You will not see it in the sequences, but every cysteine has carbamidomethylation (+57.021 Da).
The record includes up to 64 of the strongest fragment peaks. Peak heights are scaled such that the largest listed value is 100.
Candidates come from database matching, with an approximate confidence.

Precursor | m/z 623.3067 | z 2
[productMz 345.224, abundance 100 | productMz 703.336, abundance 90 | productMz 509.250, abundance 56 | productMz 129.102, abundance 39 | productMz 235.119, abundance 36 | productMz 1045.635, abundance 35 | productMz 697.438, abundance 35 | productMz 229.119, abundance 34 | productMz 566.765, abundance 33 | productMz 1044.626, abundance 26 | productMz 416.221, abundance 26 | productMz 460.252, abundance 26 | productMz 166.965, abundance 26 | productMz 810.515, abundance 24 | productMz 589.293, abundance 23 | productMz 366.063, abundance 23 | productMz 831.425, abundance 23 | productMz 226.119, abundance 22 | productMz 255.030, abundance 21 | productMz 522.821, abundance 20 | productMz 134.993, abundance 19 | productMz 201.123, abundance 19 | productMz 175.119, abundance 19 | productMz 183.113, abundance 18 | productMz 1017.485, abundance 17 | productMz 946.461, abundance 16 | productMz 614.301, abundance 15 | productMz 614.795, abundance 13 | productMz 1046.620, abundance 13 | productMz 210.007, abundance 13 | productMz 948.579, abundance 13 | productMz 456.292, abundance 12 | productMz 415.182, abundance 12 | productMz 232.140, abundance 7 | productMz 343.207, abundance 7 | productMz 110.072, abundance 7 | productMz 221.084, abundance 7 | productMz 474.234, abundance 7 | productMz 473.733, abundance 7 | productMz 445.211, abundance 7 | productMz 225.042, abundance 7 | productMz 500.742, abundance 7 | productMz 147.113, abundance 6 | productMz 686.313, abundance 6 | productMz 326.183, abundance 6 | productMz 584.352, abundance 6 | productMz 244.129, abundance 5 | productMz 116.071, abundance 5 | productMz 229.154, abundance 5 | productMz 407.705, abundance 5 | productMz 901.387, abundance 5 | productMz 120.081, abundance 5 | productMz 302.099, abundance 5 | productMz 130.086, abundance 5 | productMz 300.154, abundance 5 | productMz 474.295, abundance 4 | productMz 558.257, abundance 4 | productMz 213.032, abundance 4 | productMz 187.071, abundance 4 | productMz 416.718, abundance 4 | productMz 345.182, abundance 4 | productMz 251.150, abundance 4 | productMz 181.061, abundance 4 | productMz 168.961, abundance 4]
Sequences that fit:
1. LDADKNEDLGR, 0.99
Chemical formula: C50H84N16O21
Calculated monoisotopic mass: 1244.5997 Da
Bond coverage: 10 of 10
Taxon: Homo sapiens
Annotation:
[productMz 345.224, abundance 100, id y3 | productMz 703.336, abundance 90, id y6 | productMz 509.250, abundance 56, id y9++ | productMz 129.102, abundance 39, id ? | productMz 235.119, abundance 36, id ? | productMz 1045.635, abundance 35, id ? | productMz 697.438, abundance 35, id ? | productMz 229.119, abundance 34, id b2 | productMz 566.765, abundance 33, id y10++ | productMz 1044.626, abundance 26, id ? | productMz 416.221, abundance 26, id y7++ | productMz 460.252, abundance 26, id y4 | productMz 166.965, abundance 26, id ? | productMz 810.515, abundance 24, id ? | productMz 589.293, abundance 23, id y5 | productMz 366.063, abundance 23, id ? | productMz 831.425, abundance 23, id y7 | productMz 226.119, abundance 22, id ? | productMz 255.030, abundance 21, id ? | productMz 522.821, abundance 20, id ? | productMz 134.993, abundance 19, id ? | productMz 201.123, abundance 19, id a2 | productMz 175.119, abundance 19, id y1 | productMz 183.113, abundance 18, id ? | productMz 1017.485, abundance 17, id y9 | productMz 946.461, abundance 16, id y8 | productMz 614.301, abundance 15, id precursor-H2O++ | productMz 614.795, abundance 13, id precursor-NH3++ | productMz 1046.620, abundance 13, id ? | productMz 210.007, abundance 13, id ? | productMz 948.579, abundance 13, id ? | productMz 456.292, abundance 12, id ? | productMz 415.182, abundance 12, id b4 | productMz 232.140, abundance 7, id y2 | productMz 343.207, abundance 7, id ? | productMz 110.072, abundance 7, id ? | productMz 221.084, abundance 7, id ? | productMz 474.234, abundance 7, id y8++ isotope | productMz 473.733, abundance 7, id y8++ | productMz 445.211, abundance 7, id ? | productMz 225.042, abundance 7, id ? | productMz 500.742, abundance 7, id y9-NH3++ | productMz 147.113, abundance 6, id ? | productMz 686.313, abundance 6, id y6-NH3 | productMz 326.183, abundance 6, id ? | productMz 584.352, abundance 6, id ? | productMz 244.129, abundance 5, id int(DK) | productMz 116.071, abundance 5, id ? | productMz 229.154, abundance 5, id ? | productMz 407.705, abundance 5, id y7-NH3++ | productMz 901.387, abundance 5, id b8 | productMz 120.081, abundance 5, id ? | productMz 302.099, abundance 5, id int(DAD) | productMz 130.086, abundance 5, id ? | productMz 300.154, abundance 5, id b3 | productMz 474.295, abundance 4, id ? | productMz 558.257, abundance 4, id y10-NH3++ | productMz 213.032, abundance 4, id ? | productMz 187.071, abundance 4, id int(DA) | productMz 416.718, abundance 4, id ? | productMz 345.182, abundance 4, id ? | productMz 251.150, abundance 4, id ? | productMz 181.061, abundance 4, id ? | productMz 168.961, abundance 4, id ?]

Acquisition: The sample is from Homo sapiens. Fragmentation method: HCD.